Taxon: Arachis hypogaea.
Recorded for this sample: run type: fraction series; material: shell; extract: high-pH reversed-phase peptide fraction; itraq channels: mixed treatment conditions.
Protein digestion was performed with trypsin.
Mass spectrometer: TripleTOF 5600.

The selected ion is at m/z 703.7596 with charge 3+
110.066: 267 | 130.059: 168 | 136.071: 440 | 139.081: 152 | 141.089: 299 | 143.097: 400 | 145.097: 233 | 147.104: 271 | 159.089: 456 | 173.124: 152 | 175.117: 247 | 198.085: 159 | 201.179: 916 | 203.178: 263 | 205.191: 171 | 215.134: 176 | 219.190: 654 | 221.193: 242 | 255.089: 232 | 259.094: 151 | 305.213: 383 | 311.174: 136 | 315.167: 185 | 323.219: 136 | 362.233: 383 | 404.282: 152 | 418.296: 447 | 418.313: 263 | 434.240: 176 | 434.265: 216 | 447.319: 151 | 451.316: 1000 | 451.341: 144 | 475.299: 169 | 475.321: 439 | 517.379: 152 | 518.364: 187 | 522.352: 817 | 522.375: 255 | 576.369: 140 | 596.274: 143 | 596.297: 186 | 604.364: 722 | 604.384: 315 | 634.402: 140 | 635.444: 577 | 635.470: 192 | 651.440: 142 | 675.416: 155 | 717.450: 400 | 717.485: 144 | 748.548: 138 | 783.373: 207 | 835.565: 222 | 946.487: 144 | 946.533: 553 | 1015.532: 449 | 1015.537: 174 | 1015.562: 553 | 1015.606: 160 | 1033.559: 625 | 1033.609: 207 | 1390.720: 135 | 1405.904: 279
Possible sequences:
1. (+304.21)-GLELNDSIQSLLAK(+304.21) (secure, 99%)
Modified residues: an iTRAQ 8-plex tag on the N-terminus and an iTRAQ 8-plex tag on K14; Precursor mass error: +12.7 ppm; Intensity explained: 35%; Bonds covered: 10 of 13; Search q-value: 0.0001
Peak assignments: y_1+ = 451.316; y_2+ = 522.352; y_3+ = 635.444; y_5+ = 835.565; b_1+ = 362.233; b_2+ = 475.321; b_3+ = 604.364; b_4+ = 717.450; b_6+ = 946.533; b_7+ = 1033.559; b_7-H2O+ = 1015.537; a_2+ = 447.319; a_3+ = 576.369; cleaved tag = 305.213